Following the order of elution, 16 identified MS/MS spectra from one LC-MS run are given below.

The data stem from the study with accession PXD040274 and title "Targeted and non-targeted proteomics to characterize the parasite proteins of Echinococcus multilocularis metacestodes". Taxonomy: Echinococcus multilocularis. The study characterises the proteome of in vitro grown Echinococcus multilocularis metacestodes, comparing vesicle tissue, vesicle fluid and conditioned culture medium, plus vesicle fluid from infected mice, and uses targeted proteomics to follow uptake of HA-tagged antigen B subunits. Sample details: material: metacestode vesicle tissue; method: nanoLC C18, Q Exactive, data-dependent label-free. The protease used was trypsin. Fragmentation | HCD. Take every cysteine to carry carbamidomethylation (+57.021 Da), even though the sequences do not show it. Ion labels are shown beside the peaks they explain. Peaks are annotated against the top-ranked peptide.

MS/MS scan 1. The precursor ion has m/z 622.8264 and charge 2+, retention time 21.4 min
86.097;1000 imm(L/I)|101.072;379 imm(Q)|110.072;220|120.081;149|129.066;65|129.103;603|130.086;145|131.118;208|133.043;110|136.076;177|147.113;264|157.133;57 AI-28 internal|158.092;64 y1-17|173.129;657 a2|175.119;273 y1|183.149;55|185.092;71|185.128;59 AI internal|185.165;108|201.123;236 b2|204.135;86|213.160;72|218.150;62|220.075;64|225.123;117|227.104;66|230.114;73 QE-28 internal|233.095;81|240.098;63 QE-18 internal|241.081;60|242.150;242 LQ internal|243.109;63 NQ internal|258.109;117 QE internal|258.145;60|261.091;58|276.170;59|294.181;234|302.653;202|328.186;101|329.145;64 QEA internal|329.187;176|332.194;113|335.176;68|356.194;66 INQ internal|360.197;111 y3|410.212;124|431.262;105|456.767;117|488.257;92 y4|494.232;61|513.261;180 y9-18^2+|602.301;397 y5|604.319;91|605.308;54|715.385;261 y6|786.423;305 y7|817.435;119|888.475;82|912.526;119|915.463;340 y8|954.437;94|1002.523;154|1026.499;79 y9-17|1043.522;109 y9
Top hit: SLQEAINQANR selected as M+1 (confidence 99%)
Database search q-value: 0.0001
Source protein: RUN and FYVE domain containing protein 2 (A0A068Y9V2)

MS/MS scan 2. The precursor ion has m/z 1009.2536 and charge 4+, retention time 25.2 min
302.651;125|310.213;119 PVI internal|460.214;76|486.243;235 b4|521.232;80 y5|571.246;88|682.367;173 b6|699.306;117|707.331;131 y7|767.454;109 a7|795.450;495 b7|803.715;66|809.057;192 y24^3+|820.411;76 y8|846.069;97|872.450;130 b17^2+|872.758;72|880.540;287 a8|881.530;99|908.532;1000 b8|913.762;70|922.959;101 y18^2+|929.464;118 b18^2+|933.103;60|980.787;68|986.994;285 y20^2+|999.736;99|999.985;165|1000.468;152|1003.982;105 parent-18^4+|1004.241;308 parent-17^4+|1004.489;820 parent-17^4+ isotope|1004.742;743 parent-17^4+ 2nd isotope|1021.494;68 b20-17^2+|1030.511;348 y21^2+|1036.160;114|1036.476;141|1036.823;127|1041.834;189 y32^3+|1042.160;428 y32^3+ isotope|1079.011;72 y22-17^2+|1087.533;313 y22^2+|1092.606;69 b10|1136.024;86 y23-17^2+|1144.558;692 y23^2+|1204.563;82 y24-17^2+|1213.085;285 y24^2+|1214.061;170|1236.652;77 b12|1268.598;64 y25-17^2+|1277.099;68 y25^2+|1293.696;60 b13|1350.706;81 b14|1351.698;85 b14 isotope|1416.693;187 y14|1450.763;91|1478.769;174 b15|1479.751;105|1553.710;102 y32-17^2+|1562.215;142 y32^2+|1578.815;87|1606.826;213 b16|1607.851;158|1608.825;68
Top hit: NSQRPVIIPSGSGGQQHNNSGAASNRPGSLNQLSVGSSDR selected as M+3 (confidence 90%)
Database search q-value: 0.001
Source protein: RNA binding protein EWS (EmuJ_001020700, A0A068YD99)

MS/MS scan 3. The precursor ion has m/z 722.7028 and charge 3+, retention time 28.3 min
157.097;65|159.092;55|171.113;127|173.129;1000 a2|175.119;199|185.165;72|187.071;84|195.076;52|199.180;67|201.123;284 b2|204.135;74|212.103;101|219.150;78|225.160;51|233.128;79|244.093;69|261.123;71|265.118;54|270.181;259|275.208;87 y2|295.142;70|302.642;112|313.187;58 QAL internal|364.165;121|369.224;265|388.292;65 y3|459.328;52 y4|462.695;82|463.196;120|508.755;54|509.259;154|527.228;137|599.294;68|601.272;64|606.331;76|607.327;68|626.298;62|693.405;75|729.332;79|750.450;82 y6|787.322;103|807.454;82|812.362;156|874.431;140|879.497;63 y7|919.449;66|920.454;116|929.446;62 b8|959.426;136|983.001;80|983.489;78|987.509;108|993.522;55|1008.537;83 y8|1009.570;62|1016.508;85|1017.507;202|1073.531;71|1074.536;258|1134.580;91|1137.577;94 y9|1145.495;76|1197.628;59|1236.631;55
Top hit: SLTSQHFQVEEEYQALKK selected as M+1 (confidence 99%)
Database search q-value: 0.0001
Source protein: CAP GLY domain containing linker protein 1 (EmuJ_000804700, A0A068YE46)

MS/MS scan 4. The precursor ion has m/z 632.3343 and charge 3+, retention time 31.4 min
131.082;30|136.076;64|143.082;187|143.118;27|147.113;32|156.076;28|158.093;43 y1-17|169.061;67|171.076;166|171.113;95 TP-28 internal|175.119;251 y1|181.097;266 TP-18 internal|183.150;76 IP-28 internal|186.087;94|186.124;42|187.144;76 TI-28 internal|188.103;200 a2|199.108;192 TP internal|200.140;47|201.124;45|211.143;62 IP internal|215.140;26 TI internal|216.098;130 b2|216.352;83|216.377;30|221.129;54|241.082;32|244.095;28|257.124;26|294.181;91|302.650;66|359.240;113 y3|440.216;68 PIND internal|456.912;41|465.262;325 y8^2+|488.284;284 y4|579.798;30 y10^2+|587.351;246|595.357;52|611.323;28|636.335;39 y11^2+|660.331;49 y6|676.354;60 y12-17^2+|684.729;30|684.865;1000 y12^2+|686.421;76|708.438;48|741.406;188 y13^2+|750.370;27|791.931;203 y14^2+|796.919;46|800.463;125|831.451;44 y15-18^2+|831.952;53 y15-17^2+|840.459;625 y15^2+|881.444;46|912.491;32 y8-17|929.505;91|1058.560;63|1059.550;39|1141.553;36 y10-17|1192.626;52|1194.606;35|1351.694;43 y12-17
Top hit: NTPTIPINDLRGDEAIR (confidence 90%)
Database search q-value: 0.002
Source protein: Alpha adducin (EmuJ_000104300, A0A087VY88)
Specificity: one end was not made by the enzyme

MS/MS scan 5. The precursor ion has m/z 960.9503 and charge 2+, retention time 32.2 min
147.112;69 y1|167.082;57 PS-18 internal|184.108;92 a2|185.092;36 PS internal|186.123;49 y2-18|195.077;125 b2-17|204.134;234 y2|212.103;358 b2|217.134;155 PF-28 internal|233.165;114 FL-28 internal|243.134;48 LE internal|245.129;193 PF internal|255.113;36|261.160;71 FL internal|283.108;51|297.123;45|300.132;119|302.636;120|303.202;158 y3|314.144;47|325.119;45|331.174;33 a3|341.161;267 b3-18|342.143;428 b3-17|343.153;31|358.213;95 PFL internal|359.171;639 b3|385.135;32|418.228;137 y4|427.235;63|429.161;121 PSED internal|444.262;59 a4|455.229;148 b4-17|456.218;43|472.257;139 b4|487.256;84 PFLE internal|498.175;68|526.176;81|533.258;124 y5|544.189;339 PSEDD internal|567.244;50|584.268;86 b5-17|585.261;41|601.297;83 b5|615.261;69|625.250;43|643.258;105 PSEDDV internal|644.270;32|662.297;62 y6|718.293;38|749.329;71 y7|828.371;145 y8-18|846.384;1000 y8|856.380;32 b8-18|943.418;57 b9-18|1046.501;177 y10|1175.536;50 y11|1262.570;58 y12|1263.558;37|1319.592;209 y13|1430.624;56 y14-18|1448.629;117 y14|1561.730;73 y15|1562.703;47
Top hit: NPFLEGSESLPSEDDVGK selected as M+1 (confidence 99%)
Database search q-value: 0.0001
Source protein: Lanc protein (EmuJ_001073250, A0A068YE30)

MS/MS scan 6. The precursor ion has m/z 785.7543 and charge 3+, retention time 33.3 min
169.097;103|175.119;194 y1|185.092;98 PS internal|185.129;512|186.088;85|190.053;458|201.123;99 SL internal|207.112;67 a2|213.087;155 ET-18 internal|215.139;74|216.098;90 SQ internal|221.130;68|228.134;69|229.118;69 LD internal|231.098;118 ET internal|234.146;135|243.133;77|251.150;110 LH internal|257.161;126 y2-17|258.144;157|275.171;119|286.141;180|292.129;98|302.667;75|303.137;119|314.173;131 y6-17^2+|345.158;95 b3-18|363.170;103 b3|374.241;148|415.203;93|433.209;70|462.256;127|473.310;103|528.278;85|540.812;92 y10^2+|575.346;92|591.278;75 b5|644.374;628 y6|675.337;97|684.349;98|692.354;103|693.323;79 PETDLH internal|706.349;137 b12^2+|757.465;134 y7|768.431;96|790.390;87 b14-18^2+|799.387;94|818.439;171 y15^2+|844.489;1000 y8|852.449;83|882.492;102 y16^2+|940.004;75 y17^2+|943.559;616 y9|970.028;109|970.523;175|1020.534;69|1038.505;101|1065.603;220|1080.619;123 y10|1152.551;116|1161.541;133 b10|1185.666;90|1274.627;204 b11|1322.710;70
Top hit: FSQLDKPETDLHVSLPSSVVR selected as M+1 (confidence 99%)
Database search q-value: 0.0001
Source protein: Pinin (EmuJ_000412900, A0A068Y3S8)

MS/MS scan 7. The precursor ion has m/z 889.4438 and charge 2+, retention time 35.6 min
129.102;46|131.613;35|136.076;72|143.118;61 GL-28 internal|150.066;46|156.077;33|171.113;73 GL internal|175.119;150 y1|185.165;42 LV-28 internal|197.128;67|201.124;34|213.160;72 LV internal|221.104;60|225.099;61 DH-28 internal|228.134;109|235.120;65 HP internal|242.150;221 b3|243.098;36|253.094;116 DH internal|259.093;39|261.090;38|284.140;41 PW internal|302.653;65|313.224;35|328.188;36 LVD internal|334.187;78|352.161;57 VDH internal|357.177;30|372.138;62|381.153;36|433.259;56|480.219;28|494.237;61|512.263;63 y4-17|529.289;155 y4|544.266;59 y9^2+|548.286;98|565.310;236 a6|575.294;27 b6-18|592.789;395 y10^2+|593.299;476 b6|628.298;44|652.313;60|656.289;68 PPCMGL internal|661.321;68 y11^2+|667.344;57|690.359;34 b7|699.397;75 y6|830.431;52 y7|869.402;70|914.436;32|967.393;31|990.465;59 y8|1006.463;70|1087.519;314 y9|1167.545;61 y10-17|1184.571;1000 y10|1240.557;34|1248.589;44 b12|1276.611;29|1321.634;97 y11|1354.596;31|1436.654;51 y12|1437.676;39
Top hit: GALVDHPPCMGLPWAR selected as M+1 (confidence 99%)
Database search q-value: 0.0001
Source protein: GCS light chain (EmuJ_000887650, A0A068YG87)

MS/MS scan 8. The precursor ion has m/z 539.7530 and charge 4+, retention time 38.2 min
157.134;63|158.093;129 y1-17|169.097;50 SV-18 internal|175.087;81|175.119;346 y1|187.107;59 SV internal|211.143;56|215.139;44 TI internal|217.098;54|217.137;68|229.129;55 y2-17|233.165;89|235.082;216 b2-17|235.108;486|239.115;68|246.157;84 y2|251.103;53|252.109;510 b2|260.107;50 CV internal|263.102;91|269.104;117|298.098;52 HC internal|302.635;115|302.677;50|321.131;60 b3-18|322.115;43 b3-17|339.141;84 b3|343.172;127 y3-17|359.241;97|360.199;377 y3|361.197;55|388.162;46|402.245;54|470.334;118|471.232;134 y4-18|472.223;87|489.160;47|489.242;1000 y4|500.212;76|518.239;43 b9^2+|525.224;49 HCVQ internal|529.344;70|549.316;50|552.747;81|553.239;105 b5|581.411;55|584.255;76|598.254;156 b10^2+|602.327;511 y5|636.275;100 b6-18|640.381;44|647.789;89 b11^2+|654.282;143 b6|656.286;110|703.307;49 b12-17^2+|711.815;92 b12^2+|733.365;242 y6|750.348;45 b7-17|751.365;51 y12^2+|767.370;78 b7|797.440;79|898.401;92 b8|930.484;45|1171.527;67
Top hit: NHSVDTIMHCVQMLENAR selected as M+1 (confidence 99%)
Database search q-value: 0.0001
Source protein: Retinaldehyde binding protein (EmuJ_001146700, A0A068YGH9)

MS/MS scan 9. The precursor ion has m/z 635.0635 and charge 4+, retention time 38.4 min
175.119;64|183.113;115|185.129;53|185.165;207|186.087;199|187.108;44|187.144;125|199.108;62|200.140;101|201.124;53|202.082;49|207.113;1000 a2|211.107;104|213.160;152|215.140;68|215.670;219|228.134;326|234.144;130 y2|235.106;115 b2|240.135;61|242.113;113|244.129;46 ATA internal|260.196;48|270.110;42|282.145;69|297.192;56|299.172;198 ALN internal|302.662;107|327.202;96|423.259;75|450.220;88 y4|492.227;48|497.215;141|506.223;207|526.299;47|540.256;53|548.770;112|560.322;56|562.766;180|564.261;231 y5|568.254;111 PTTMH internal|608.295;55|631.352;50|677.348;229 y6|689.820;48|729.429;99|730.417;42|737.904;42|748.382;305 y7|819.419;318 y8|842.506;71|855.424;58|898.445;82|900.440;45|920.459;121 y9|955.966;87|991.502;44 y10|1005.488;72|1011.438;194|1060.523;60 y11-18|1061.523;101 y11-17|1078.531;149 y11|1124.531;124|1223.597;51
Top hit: SFPTTMHPMSQLVSATAALNSESK selected as M+2 (confidence 90%)
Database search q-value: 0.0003
Source protein: Citrate synthase (EmuJ_001028500, A0A068YK77)

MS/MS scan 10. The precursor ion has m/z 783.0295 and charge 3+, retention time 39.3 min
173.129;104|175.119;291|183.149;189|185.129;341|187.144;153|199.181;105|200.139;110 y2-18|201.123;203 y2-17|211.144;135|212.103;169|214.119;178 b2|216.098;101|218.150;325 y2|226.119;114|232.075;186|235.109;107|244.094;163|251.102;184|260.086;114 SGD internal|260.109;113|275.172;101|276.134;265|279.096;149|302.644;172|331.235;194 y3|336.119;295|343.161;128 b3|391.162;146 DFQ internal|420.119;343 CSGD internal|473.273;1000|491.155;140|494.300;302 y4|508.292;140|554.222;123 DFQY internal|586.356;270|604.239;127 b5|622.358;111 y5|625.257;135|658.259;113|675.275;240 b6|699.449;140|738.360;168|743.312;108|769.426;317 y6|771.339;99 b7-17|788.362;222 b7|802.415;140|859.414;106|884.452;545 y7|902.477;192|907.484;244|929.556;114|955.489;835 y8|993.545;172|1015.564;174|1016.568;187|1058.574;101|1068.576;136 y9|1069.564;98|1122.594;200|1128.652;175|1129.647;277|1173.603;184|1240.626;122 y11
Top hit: VNECTALACSGDIADFQYLAK selected as M+1 (confidence 99%)
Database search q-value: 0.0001
Source protein: Proteasome subunit beta (EmuJ_001150600, A0A068YKA8)

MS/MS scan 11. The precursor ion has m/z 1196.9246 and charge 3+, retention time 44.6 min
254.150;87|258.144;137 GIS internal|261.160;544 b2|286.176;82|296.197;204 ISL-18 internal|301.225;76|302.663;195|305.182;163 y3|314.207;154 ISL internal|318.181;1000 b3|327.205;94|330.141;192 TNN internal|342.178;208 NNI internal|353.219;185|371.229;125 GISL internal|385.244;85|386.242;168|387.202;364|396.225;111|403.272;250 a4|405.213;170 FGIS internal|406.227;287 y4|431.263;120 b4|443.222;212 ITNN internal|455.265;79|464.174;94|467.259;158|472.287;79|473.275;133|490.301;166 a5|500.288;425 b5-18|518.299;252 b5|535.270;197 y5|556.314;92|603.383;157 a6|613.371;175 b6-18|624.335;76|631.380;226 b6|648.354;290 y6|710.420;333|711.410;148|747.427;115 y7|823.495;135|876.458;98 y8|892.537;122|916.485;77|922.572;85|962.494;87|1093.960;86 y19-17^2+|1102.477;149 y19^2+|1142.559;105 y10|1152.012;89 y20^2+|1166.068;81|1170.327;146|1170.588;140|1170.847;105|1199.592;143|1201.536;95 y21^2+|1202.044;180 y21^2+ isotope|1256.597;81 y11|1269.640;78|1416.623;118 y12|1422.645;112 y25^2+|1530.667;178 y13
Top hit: IFGISLITNNIVVDEDSQVNCNHEEVLETSAK selected as M+1 (confidence 98%)
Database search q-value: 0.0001
Source protein: Purine nucleoside phosphorylase (A0A068Y2F6)

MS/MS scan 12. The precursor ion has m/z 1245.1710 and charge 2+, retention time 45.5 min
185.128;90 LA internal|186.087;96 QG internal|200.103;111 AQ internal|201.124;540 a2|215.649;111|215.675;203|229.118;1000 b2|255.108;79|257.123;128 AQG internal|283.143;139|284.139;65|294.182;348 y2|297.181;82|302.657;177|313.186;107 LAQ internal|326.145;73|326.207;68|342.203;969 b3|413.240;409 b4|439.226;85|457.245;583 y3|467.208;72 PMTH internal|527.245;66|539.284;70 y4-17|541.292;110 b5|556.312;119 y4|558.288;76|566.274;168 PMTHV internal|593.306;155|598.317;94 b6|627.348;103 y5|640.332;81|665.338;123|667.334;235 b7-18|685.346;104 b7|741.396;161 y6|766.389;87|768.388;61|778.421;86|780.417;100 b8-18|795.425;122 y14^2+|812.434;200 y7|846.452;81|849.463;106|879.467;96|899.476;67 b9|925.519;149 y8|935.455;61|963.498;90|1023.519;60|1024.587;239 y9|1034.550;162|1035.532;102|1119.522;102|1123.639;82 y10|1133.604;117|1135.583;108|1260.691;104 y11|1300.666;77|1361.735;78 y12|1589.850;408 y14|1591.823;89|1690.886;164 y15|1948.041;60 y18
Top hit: DLLAQGSITPMTHVVLANAVYFK selected as M+1 (confidence 99%)
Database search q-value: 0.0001

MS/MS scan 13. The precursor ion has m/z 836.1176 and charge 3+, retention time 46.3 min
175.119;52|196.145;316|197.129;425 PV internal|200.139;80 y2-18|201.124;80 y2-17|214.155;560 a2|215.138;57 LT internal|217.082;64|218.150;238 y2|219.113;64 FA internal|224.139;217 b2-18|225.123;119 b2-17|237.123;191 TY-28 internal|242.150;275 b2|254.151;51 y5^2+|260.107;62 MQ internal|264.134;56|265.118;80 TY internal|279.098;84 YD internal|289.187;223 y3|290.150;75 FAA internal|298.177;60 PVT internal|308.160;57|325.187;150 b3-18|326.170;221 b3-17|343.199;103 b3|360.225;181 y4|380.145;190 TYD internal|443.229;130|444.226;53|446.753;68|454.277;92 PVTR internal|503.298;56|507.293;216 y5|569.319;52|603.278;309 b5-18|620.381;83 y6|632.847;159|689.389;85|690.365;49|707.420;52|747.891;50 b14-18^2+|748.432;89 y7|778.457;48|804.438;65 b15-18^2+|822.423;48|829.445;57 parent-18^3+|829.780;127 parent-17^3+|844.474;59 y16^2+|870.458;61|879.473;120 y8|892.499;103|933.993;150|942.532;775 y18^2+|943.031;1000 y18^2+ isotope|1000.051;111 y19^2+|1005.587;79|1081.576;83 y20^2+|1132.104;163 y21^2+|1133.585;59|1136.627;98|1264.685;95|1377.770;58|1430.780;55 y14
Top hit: QLTYDPVTRPGVANLMQIFAAAK selected as M+2 (confidence 99%)
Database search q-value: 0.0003
Source protein: tryptophan--tRNA ligase (EmuJ_000759100, A0A068YCJ1)

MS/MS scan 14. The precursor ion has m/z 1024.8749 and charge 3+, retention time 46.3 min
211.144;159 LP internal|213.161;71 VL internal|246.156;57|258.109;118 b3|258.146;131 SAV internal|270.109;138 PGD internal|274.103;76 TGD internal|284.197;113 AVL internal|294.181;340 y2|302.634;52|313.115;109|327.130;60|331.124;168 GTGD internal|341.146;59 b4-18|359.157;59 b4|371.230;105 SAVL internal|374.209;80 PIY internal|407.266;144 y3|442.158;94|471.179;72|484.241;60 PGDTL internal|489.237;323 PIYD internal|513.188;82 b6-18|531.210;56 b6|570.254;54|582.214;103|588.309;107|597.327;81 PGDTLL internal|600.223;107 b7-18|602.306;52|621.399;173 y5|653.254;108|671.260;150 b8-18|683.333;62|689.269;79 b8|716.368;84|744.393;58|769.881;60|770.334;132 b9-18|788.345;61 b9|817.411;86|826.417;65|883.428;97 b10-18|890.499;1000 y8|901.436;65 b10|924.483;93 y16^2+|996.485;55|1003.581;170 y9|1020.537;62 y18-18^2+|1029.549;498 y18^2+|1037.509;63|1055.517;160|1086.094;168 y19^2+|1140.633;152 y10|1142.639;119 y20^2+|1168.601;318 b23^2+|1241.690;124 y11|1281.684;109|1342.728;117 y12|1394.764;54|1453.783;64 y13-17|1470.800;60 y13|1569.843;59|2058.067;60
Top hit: AEGTGDSAVLLPIYDVQTTHIPGDTLLFK selected as M+1 (confidence 99%)
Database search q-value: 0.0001
Source protein: Ig-like (EmuJ_000318750, A0A068Y247)

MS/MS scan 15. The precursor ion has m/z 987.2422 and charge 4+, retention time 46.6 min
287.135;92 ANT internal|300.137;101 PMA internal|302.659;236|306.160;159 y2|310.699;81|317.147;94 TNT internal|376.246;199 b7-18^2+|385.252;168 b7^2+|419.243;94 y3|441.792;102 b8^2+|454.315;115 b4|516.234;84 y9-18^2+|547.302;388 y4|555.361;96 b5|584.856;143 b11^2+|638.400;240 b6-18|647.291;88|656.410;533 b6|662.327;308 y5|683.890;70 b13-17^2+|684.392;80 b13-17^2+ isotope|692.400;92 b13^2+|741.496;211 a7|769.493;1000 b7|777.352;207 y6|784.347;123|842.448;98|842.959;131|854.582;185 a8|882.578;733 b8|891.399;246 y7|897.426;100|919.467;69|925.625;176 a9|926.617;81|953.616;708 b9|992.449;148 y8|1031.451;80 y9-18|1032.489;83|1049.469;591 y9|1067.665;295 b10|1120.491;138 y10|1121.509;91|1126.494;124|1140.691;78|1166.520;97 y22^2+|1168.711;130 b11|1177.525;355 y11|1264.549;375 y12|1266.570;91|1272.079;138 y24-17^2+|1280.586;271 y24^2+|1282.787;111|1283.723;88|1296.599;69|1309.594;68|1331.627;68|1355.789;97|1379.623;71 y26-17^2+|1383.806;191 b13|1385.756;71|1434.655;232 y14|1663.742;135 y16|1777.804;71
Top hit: RALLTTLLANTNTPMAFAEHLNDGLSGAGTNDDQLMR selected as M+3 (confidence 95%)
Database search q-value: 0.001
Source protein: Annexin (EmuJ_000041200, A0A087VWP5)

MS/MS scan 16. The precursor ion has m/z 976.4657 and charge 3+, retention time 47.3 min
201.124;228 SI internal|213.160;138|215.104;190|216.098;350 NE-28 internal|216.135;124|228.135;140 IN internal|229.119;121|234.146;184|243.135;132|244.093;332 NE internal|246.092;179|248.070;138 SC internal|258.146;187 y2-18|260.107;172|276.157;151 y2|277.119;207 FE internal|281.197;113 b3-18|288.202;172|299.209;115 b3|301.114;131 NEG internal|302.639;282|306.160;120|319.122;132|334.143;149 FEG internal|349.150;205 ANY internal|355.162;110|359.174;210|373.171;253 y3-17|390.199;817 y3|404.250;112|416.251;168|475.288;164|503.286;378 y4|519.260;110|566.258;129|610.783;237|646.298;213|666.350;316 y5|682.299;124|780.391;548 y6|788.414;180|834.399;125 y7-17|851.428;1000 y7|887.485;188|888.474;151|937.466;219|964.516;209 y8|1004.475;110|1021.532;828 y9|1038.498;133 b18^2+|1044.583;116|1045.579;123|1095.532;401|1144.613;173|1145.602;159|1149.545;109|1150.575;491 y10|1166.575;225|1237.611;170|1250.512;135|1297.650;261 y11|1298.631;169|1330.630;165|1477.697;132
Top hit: GKIYSINEGYASCWFEGIANYINEK selected as M+1 (confidence 90%)
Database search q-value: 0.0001